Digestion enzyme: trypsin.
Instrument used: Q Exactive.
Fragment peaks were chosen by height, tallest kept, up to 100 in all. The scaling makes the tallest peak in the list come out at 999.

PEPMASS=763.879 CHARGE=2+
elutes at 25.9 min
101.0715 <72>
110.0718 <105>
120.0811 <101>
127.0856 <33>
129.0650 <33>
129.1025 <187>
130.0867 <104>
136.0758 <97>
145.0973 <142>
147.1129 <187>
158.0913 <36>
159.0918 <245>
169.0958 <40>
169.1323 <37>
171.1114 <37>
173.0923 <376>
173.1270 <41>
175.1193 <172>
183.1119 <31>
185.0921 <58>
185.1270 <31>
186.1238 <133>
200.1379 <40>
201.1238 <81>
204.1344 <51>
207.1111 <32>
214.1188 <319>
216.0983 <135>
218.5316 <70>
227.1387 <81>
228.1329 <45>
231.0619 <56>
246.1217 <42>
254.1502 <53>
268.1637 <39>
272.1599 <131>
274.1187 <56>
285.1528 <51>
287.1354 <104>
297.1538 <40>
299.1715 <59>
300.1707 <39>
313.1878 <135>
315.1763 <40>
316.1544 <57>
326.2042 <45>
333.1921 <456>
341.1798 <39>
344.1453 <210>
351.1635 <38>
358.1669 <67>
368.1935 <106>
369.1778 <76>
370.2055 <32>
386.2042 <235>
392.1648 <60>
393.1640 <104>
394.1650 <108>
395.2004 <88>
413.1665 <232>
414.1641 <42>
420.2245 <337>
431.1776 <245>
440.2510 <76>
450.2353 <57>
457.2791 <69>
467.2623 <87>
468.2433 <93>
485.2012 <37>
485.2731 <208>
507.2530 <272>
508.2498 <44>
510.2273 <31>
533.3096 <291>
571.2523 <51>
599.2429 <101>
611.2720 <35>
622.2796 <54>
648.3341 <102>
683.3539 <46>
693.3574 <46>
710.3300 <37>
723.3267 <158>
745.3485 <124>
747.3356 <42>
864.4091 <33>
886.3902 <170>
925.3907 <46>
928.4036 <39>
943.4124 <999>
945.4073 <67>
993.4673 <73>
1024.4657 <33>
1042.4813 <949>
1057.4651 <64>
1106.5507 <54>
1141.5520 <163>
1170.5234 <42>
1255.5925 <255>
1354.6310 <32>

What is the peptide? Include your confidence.
TAVNVVGYTDSTGSR (confident, 99%)

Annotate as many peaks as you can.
{"175.1193": "y1 +R", "420.2245": "y4 +TGS", "507.2530": "y5 +S", "622.2796": "y6 +D", "723.3267": "y7 +T", "886.3902": "y8 +Y", "943.4124": "y9 +G", "1042.4813": "y10 +V", "1141.5520": "y11 +V", "1255.5925": "y12 +N", "173.0923": "b2 +TA", "272.1599": "b3 +V", "386.2042": "b4 +N", "485.2731": "b5 +V", "158.0913": "y1-NH3", "1024.4657": "y10-H2O", "254.1502": "b3-H2O", "368.1935": "b4-H2O", "369.1778": "b4-NH3", "467.2623": "b5-H2O", "468.2433": "b5-NH3", "145.0973": "a2", "457.2791": "a5", "171.1114": "AV internal", "186.1238": "VN-CO internal", "214.1188": "VN internal", "313.1878": "VNV internal", "136.0758": "Imm-Y"}